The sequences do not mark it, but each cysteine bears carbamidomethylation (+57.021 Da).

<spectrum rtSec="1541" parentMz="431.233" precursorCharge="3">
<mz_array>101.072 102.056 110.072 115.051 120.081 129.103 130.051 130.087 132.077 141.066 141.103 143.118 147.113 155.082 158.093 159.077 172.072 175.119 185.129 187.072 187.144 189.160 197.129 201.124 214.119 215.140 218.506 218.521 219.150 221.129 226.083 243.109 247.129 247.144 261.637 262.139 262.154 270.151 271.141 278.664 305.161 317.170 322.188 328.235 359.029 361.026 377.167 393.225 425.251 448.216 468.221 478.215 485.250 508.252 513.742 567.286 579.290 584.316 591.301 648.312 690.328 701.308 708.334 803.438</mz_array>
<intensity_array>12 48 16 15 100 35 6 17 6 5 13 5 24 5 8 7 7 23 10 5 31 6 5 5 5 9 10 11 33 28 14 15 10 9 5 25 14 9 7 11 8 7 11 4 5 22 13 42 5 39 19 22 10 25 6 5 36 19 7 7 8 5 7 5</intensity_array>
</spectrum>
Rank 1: FVNQLK[GG]GESR
Certainty: highly likely
Modified residues: a diglycine remnant of ubiquitin on K6 | Calculated monoisotopic mass: 1290.6680 Da | Bond coverage: 5 of 9 | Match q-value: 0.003 | Organism: Homo sapiens | Neutral mass: 1290.677 Da
Interpreted peaks: 175.119 = y1 | 262.154 = y2 | 448.216 = y4 | 803.438 = y6 | 247.144 = b2 | 158.093 = y1-NH3 | 584.316 = b5-H2O | 219.150 = a2 | 101.072 = imm. Q | 102.056 = imm. E | 120.081 = imm. F

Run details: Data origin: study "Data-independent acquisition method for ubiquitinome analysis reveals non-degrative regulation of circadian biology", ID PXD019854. The sample was obtained from Homo sapiens. Lysis in SDC buffer, reduction/alkylation, trypsin/LysC digestion; basic reversed-phase fractionation into 96 fractions concatenated into pools; K-ε-GG antibody diGly enrichment; nanoLC (50 cm C18) on Q Exactive HF-X, DDA Top12 HCD for library. Sample conditions: strain: U2OS; material: cells; treatment: MG132 (proteasome inhibitor); dose: 10 µM; time: 4 h; medium: DMEM with 10% fetal bovine serum; extract: diGly (K-ε-GG) antibody enrichment; fraction: pool P2. The proteins were cleaved with trypsin. Frag. method: HCD.